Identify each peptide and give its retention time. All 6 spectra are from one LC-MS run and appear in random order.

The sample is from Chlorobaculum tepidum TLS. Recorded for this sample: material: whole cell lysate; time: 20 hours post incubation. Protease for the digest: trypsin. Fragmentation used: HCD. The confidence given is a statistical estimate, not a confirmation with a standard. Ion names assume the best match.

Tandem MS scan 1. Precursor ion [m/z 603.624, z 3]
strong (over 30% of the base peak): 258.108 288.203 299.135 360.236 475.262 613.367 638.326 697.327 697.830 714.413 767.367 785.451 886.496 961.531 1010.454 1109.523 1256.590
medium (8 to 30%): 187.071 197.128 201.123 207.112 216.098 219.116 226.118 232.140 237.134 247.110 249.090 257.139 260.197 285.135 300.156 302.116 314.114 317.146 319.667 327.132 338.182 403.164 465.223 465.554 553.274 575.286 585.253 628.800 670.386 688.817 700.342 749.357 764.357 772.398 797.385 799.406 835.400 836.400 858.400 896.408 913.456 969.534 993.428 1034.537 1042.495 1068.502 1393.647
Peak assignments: y2 +GR (232.140), y3 +K (360.236), y4 +D (475.262), y5 +Y (638.326), y5^2+ (319.667), y6 +E (767.367), y7 +E (896.408), y8 +N (1010.454), y9 +V (1109.523), y10 +F (1256.590), y10^2+ (628.800), y11 +H (1393.647), y11^2+ (697.327), y13^2+ +TV (797.385), b3 +SGA (216.098), b4 +T (317.146), b6 +VH (553.274), b7 +F (700.342), b8 +V (799.406), b9 +N (913.456), b10 +E (1042.495), y6-18 (749.357), y8-17 (993.428), y11-17^2+ (688.817), b4-18 (299.135), int(TV) (201.123), int(VH) (237.134), int(HF-28) (257.139), int(HF) (285.135), int(TVH) (338.182), y11^2+ iso1 (697.830)
Top candidate: SGATVHFVNEEYDKGR
Posterior probability: 99%
Likely co-fragmented peptide: ATM[Oxidation]TATPVELR, 2+, precursor 603.31. Ions: y2 (288.203), y5 (613.367), y6 (714.413), y7 (785.451), y8 (886.496)
Eluted at 70.3 min

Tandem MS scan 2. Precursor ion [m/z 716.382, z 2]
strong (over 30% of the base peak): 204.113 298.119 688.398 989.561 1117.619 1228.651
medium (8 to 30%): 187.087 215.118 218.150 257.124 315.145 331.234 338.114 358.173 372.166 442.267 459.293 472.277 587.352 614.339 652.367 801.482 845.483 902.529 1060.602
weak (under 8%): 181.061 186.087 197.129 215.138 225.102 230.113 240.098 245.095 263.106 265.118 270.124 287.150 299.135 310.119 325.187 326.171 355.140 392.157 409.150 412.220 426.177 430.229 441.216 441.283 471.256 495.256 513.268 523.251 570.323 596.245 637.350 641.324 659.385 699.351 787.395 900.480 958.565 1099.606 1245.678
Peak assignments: y2 +AK (218.150), y3 +L (331.234), y4 +Q (459.293), y5 +Q (587.352), y6 +T (688.398), y7 +I (801.482), y8 +T (902.529), y9 +S (989.561), y10 +A (1060.602), y11 +G (1117.619), y12 +Q (1245.678), b2 +WQ (315.145), b3 +G (372.166), y4-18 (441.283), y4-17 (442.267), y5-17 (570.323), y11-18 (1099.606), y12-17 (1228.651), y12-18^2+ (614.339), b2-17 (298.119), b3-17 (355.140), b4-17 (426.177), a2 (287.150), int(QG) (186.087), int(TI-18) (197.129), int(TI) (215.138), int(TQ) (230.113), int(QQ) (257.124), int(TQQ) (358.173), int(ITQQ) (471.256)
Top candidate: WQGASTITQQLAK
Posterior probability: 99%
Eluted at 98.8 min

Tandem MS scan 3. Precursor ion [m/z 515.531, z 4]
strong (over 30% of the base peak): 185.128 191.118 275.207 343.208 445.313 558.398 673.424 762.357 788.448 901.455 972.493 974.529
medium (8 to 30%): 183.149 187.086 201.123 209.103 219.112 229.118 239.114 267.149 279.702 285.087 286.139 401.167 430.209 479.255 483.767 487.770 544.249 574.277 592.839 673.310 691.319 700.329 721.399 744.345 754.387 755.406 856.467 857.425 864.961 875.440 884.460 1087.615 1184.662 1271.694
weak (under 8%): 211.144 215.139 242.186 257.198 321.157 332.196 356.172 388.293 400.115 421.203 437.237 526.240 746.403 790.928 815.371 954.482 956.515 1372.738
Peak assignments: y2 +KK (275.207), y3 +L (388.293), y4 +G (445.313), y5 +L (558.398), y5^2+ (279.702), y6 +D (673.424), y7 +D (788.448), y8 +W (974.529), y8^2+ (487.770), y9 +L (1087.615), y10 +P (1184.662), y10^2+ (592.839), y11 +S (1271.694), y12 +T (1372.738), y13^2+ +H (755.406), y14^2+ +A (790.928), b2 +IA (185.128), b3 +F (332.196), b8 (875.440), b9 +P (972.493), y2-18 (257.198), y8-18 (956.515), y8-17^2+ (479.255), y13-18^2+ (746.403), b8-18 (857.425), b9-18 (954.482), int(PL-28) (183.149), int(AF-28) (191.118), int(DL-28) (201.123), int(AH) (209.103), int(PL) (211.144), int(AF) (219.112), int(DL) (229.118), int(HT) (239.114), int(LK) (242.186), int(TSP) (286.139), int(FAH) (356.172), int(DDLG) (401.167)
Top candidate: IAFFAHTSPLWDDLGLKK
Posterior probability: 99%
Eluted at 169.4 min

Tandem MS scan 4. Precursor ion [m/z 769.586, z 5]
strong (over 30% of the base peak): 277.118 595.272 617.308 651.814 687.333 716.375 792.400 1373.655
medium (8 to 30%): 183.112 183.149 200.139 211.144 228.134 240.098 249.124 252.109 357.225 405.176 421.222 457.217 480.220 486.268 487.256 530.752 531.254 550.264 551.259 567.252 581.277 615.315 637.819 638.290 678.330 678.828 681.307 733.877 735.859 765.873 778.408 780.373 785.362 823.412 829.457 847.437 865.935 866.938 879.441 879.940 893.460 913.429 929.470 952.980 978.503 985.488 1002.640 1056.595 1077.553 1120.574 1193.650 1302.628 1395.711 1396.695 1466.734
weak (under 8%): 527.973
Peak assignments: y3 +VM[Oxidation]R (421.222), y4 +E (550.264), y5 +M (681.307), y6 +V (780.373), y7 +L (893.460), y9 +NL (1120.574), y13^2+ (765.873), y15^2+ +NL (879.441), b2 +HN (252.109), b4 +EV (480.220), b5 +A (551.259), b7 +PH (785.362), b8 +Q (913.429), b8^2+ (457.217), b9^2+ +F (530.752), b10^2+ +E (595.272), b11 +I (1302.628), b11^2+ (651.814), b12 +A (1373.655), b12^2+ (687.333), b13^2+ +P (735.859), b14^2+ +I (792.400), b15^2+ +F (865.935), y3-64 (357.225), y4-64 (486.268), y5-64 (617.308), y6-64 (716.375), y7-64 (829.457), y10-64 (1193.650), y12-64 (1395.711), y13-64 (1466.734), y13-64^2+ (733.877), y15-64^2+ (847.437), b12-18^2+ (678.330), b17-18^2+ (985.488), int(PI-28) (183.149), int(QV-28) (200.139), int(PI) (211.144), int(QV) (228.134), int(FE-28) (249.124), int(FE) (277.118), int(QFE) (405.176), int(PIFE) (487.256), int(PIFEQ) (615.315), b9^2+ iso1 (531.254), b12-18^2+ iso1 (678.828), y15^2+ iso1 (879.940)
Top candidate: HNEVAPHQFEIAPIFEQVNLASDHNLLVMEVM[Oxidation]R
Posterior probability: 99%
Eluted at 176.9 min

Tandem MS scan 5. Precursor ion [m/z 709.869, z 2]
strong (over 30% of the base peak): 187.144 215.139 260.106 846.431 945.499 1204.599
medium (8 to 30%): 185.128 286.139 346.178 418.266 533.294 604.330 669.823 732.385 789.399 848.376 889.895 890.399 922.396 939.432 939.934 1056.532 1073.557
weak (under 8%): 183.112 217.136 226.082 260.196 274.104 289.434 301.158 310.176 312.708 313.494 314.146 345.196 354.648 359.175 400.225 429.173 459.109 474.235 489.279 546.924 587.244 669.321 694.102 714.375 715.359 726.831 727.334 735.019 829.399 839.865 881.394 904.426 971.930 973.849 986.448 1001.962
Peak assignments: y2 +LK (260.196), y4 +SA (418.266), y5 +D (533.294), y6 +A (604.330), y7 +Q (732.385), y8 +N (846.431), y9 +V (945.499), y10 +Q (1073.557), y11 +M (1204.599), b2 +TL (215.139), b3 +M (346.178), b4 +Q (474.235), y7-18 (714.375), y7-17 (715.359), y8-17 (829.399), y10-17 (1056.532), a2 (187.144), int(AL) (185.128), int(MQ) (260.106), int(ADS) (274.104), int(NQA) (314.146), int(MQV) (359.175), int(NQAD) (429.173)
Top candidate: TLMQVNQADSALK
Posterior probability: 99%
Eluted at 89.8 min

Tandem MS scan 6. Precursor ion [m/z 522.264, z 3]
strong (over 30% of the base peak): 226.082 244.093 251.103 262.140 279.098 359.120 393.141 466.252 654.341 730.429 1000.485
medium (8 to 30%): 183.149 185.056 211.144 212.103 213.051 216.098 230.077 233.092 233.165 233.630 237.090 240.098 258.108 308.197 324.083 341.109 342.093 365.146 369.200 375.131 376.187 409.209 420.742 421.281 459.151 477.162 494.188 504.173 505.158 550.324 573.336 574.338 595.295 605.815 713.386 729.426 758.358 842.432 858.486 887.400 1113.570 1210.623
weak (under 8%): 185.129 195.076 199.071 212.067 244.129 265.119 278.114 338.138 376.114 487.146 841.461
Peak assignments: y3 +GHR (369.200), y4 +P (466.252), y4^2+ (233.630), y5 +E (595.295), y6 +Y (758.358), y7 +E (887.400), y8 +L (1000.485), y9 +I (1113.570), y10 +P (1210.623), y10^2+ (605.815), y11^2+ +P (654.341), b2 +EQ (258.108), b2-18 (240.098), b3-17 (338.138), int(PPI) (308.197), int(PPIL) (421.281), int(PPILE) (550.324), int(PPILEY) (713.386)
Top candidate: EQPPILEYEPGHR
Posterior probability: 99%
Eluted at 91.8 min